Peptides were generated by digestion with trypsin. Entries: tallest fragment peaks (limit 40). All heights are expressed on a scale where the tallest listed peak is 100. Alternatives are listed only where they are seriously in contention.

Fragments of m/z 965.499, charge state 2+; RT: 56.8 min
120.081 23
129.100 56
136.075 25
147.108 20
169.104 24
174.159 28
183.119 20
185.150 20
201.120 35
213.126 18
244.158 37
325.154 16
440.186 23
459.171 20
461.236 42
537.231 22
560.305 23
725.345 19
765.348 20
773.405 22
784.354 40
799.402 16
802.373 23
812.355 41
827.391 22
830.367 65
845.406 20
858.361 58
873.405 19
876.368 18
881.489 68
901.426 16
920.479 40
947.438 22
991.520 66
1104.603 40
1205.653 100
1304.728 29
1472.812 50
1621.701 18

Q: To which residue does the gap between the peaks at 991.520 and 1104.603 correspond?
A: Here the gap is 113.083, a match for leucine or isoleucine (L/I) with its residue mass of 113.084.

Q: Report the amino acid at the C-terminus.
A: Lysine, written K.

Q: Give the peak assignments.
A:
y4: 461.24
y5: 560.31
y7: 773.41
y8: 920.48
y9: 991.52
y10: 1104.60
y11: 1205.65
y12: 1304.73
y14: 1472.81
b7: 725.35
b3-H2O: 325.15
b5-H2O: 537.23
immonium F: 120.08

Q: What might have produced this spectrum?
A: EVNDPAVTIAFNVVGQEK [99%]